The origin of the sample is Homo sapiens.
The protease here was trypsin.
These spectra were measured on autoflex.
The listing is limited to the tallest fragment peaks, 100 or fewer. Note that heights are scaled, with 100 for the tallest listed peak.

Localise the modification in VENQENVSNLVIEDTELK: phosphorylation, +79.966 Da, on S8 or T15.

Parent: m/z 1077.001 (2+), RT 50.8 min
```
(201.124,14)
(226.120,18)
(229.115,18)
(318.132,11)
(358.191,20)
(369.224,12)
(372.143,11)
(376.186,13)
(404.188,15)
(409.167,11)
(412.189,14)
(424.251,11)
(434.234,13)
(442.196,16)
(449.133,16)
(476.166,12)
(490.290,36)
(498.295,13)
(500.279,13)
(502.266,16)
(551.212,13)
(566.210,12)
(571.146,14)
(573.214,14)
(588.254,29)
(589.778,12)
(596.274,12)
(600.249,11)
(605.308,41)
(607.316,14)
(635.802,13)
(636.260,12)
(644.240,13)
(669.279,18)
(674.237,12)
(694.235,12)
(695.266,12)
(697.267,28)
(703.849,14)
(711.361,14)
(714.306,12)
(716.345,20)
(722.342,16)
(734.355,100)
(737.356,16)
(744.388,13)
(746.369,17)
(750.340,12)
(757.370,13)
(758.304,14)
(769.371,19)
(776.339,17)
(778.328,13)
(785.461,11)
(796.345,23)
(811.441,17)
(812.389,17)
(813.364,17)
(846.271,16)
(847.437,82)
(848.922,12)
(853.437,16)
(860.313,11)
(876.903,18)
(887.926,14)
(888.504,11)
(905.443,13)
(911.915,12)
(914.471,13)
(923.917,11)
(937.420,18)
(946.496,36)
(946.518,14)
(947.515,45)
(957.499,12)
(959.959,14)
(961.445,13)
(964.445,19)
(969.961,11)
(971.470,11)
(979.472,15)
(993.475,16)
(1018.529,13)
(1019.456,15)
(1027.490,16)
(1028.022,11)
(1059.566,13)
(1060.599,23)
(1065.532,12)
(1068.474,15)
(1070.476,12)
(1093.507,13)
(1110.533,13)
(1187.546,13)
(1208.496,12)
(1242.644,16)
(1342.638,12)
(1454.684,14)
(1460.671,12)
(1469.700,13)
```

Agreement with y5 at 605.308, y6 at 734.355 and y7 at 847.437 is found for S8 but not for T15. The residue carrying it is S8: VENQENVS[+79.9663]NLVIEDTELK.

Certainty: 0.99
Matched peaks: y6 = 734.355, y7 = 847.437, y5 = 605.308, y4 = 490.290, b6-NH3 = 697.267, b7-NH3 = 796.345, y6-H2O = 716.345, b2 = 229.115, b7 = 813.364, y17 2+ = 1027.490, y11-H3PO4 = 1242.644, precursor-NH3 2+ = 1068.474, y8 = 946.518, y12-H2O 2+ = 711.361, a2 = 201.124, b6 = 714.306, precursor-H3PO4 2+ = 1028.022